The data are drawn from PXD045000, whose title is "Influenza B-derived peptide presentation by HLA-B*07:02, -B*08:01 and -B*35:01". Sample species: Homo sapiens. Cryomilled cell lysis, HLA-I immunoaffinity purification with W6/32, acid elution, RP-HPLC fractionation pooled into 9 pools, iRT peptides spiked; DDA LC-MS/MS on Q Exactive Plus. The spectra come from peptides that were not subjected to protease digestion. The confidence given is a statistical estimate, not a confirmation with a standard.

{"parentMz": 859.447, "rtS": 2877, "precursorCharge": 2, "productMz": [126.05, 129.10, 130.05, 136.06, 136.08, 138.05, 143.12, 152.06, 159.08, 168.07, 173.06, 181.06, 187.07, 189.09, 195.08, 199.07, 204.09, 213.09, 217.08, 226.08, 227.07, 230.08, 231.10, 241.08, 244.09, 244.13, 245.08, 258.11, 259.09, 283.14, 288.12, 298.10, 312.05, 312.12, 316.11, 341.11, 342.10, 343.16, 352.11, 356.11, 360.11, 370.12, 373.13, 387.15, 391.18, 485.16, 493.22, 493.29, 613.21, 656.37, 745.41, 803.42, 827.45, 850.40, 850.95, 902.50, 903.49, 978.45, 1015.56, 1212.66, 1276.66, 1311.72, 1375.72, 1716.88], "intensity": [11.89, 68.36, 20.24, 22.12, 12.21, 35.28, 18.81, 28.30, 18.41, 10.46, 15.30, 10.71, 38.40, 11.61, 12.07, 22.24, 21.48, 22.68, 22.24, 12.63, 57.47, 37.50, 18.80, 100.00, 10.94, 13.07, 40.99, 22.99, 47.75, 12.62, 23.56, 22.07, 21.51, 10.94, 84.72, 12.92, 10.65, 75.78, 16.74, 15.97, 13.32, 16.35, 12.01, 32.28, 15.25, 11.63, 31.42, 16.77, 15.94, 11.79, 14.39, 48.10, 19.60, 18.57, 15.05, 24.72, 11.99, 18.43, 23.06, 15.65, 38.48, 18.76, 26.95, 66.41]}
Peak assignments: 343.16 -> b3; 803.42 -> y7; 1276.66 -> y11; 230.08 -> b2; 1375.72 -> y12; 902.50 -> y8; 1015.56 -> y9; 130.05 -> y1-H2O; 1212.66 -> y11-CH4SO; 391.18 -> y3
Peptide call: NDIVNM(ox)LVGNKIDKE (confident)
Mods: oxidation on M6
Elemental formula: C72H124N20O26S
Monoisotopic mass: 1716.8716 Da
Backbone bonds with an ion: 7 of 14